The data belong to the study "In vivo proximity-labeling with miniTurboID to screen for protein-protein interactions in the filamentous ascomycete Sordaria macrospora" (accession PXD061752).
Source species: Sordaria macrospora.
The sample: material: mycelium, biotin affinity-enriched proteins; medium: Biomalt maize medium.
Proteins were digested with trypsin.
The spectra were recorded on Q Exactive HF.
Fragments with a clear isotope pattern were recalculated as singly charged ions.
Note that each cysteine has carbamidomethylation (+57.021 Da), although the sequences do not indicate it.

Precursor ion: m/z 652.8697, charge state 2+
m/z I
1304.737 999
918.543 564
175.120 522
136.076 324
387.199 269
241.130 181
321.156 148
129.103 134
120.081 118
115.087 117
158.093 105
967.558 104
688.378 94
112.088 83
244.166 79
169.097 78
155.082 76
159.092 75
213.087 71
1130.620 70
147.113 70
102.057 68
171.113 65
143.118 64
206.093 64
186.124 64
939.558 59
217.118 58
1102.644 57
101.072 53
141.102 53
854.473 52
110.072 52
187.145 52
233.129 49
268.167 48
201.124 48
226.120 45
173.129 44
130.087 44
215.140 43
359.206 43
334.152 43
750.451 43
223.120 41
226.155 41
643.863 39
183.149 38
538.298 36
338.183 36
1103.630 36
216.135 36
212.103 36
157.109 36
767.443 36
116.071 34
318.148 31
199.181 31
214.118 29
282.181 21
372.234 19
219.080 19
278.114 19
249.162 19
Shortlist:
- [+42.0106]-STRPAVLSLYR (almost certain, 99%)
Theoretical neutral mass: 1303.7248 Da
Mass error: +0.0 ppm
Intensity explained: 67%
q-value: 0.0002
Source protein: NADH dehydrogenase [ubiquinone] 1 beta subcomplex subunit 9 (SMACR_08325, A0A8S8ZRA6)
Protein positions: 2-12
Residues the ladder does not order: S1-R3, P4-A5, V6-L7
Fragment annotation: 1304.737 [precursor], 918.543 [y8], 175.120 [y1], 136.076 [Imm-Y], 387.199 [b3], 321.156 [y2-NH3], 158.093 [y1-NH3], 967.558 [b9], 112.088 [Imm-R-NH3], 169.097 [int. PA], 213.087 [b2-H2O], 1130.620 [b10], 102.057 [a1], 171.113 [int. AV], 143.118 [int. AV-CO], 939.558 [a9], 141.102 [int. PA-CO], 854.473 [b8], 268.167 [int. PAV], 201.124 [int. LS], 173.129 [int. LS-CO], 359.206 [a3], 750.451 [y6], 643.863 [precursor-H2O^2], 538.298 [y4], 338.183 [y2], 157.109 [y1-H2O], 767.443 [b7]